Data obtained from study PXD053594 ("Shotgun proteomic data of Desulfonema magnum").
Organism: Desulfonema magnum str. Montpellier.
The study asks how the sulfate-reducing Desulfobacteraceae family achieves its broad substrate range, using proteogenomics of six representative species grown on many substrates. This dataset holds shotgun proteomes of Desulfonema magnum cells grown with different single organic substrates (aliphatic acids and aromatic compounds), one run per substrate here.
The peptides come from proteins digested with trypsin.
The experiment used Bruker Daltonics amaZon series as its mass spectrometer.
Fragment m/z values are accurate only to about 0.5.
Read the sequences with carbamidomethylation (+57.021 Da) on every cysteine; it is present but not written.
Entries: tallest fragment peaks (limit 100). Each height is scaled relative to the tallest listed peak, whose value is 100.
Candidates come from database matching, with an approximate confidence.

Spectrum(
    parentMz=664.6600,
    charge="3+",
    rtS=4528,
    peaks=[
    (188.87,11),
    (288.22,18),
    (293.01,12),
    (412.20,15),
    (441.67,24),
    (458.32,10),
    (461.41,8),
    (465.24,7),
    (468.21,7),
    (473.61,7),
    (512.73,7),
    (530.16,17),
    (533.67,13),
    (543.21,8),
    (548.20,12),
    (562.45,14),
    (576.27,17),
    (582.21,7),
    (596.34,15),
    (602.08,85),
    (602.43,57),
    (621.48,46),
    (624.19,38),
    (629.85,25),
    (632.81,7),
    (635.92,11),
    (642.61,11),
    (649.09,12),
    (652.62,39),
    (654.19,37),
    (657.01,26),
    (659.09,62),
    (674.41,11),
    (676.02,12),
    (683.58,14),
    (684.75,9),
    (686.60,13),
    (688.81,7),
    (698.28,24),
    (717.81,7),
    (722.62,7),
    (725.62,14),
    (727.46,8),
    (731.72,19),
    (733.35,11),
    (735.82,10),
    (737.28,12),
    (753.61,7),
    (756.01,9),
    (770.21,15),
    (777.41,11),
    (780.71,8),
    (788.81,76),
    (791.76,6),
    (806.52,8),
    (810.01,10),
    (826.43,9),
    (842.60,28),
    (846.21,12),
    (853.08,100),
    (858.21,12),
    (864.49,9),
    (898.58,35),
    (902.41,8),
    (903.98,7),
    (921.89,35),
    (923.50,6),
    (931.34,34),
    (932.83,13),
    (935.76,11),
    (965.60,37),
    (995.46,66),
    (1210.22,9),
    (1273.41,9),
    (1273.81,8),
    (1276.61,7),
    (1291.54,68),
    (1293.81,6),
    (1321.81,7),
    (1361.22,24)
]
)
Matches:
#1 MGVENDVHIVGASSLAAGHK (confidence 0.99)
Mods: none
Chemical formula: C84H138N26O28S
Share of listed intensity explained: 46%
Cleavages seen: 14 of 19
Observed mass: 1990.958 Da
Stretches of unproven order: D6-V7, H8-I9, A12-S13, L15-A16, G18-H19
Marked peaks:
* 412.20 = y4+
* 596.34 = y6+
* 683.58 = y7+
* 898.58 = y10+
* 624.19 = y13++
* 731.72 = y15++
* 788.81 = y16++
* 853.08 = y17++
* 902.41 = y18++
* 602.08 = y18+++
* 931.34 = y19++
* 621.48 = y19+++
* 288.22 = b3+
* 995.46 = b9+
* 548.20 = b10++
* 576.27 = b11++
* 826.43 = b17++
* 923.50 = b19++
* 465.24 = y5-H2O+
* 722.62 = y15-H2O++
* 727.46 = b7-H2O+
* 864.49 = b8-H2O+
* 846.21 = b18-H2O++
* 659.09 = precursor-H2O+++